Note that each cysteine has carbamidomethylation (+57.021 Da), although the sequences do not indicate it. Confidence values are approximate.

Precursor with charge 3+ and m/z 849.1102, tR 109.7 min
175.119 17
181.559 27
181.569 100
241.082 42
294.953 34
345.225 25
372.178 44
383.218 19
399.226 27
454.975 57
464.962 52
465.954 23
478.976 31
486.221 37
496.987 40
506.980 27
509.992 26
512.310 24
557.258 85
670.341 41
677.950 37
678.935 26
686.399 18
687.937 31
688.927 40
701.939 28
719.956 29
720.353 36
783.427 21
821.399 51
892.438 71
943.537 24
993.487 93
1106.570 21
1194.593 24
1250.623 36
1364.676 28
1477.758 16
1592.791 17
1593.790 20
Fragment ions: {"175.119": "y1 +R", "720.353": "y6", "821.399": "y7 +T", "892.438": "y8 +A", "993.487": "y9 +T", "1106.570": "y10 +L", "1250.623": "y12 +GS", "1364.676": "y13 +N", "1477.758": "y14 +I", "1592.791": "y15 +D", "372.178": "b3 +(ac)-SEL", "486.221": "b4 +N", "557.258": "b5 +A", "670.341": "b6 +L", "783.427": "b7 +L", "241.082": "b2-H2O", "399.226": "int(LK(ac)D)", "512.310": "int(LLK(ac)D)", "1593.790": "y15 M+1"}
Hits:
- (ac)-SELNALLK(ac)DINGSLTATSESLER, 99%
PTMs: acetylation on the N-terminus and acetylation on K8
Calculated mass: 2544.2919 Da
Bond coverage: 15 of 22
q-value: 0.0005

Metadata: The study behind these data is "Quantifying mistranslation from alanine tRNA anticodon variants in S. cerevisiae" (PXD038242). The sample analysed here came from Saccharomyces cerevisiae. Recorded for this sample: material: cells; medium: medium lacking leucine and uracil. Digest: trypsin. MS instrument: Orbitrap Eclipse | fragmentation: HCD.